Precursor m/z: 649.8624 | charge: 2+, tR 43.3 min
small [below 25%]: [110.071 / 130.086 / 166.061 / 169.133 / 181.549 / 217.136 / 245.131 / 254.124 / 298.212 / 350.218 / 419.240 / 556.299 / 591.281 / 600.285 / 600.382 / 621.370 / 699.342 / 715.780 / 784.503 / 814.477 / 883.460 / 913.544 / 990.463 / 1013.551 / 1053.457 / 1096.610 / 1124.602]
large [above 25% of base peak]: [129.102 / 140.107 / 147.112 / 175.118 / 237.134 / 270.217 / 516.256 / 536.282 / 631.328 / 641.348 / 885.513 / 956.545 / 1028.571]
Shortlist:
1) NRDEAIK(prop)QLR, probability 90%
Modifications: propionylation on K7 | Chemical formula: C54H95N19O18 | Intensity explained: 30% | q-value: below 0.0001 | Source protein: Myosin-9 (MYH9, P35579) | Measured neutral mass: 1297.710 Da
Labelled peaks: y(1) +R (175.118) | y(4) +K(prop)QL (600.382) | y(6) +AI (784.503) | y(7) +E (913.544) | y(8) +D (1028.571) | b(6) (699.342) | b(7) +K(prop) (883.460) | b(9) +QL (1124.602) | b(2)-NH3 (254.124) | a(9) (1096.610) | p-NH3(2+) (641.348)

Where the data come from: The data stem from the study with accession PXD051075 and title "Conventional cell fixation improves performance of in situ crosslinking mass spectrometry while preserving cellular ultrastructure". Species listed for the study: Escherichia coli and Homo sapiens. Experimental condition: strain: A549; material: cells; treatment: no fixation; dose: 1 mM labeling reagent; time: 30 min labeling; medium: Ham's F-12K with 10% FBS. Proteins were cut into peptides with trypsin. Note that the data were acquired on Orbitrap Eclipse with HCD fragmentation.